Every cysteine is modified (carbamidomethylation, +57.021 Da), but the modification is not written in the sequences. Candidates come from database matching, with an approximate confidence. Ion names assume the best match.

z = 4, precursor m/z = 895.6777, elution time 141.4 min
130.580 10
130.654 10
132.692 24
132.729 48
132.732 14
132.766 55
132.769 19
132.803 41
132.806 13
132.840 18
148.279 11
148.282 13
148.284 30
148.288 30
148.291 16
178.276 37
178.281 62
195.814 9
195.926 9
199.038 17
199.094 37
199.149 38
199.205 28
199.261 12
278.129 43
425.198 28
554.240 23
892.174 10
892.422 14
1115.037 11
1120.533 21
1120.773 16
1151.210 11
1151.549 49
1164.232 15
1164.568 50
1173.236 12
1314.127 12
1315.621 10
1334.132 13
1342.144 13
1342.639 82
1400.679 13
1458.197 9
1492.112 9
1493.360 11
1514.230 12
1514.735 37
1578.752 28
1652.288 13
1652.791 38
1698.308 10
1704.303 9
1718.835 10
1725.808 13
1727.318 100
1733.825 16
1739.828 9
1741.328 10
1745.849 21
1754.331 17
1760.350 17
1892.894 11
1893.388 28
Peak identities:
mz,ion
278.129,z2 +M(+15.99)K
425.198,z3 +F
554.240,z4 +E
1151.549,z29^3
1514.230,c26^2
1578.752,c27^2 +E
1652.288,c28^2 +F
1725.808,c29^2 +M(+15.99)
1514.735,c26^2 isotope
1652.791,c28^2 isotope
Proposed peptide: (-17.03)-QM(+15.99)PDNRVQCCLYFIAPSGHGLKPLDIEFM(+15.99)K
Probability correct: 60%
Also possible: none close
Measured neutral mass: 3578.682 Da

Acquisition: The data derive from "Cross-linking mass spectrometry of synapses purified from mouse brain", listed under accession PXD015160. Sample from Mus musculus. The sample: material: hippocampal synaptosomes; treatment: DSSO cross-linking. Cleavage enzyme: trypsin. Tandem mass spectra were obtained on LTQ Orbitrap by means of ETD fragmentation.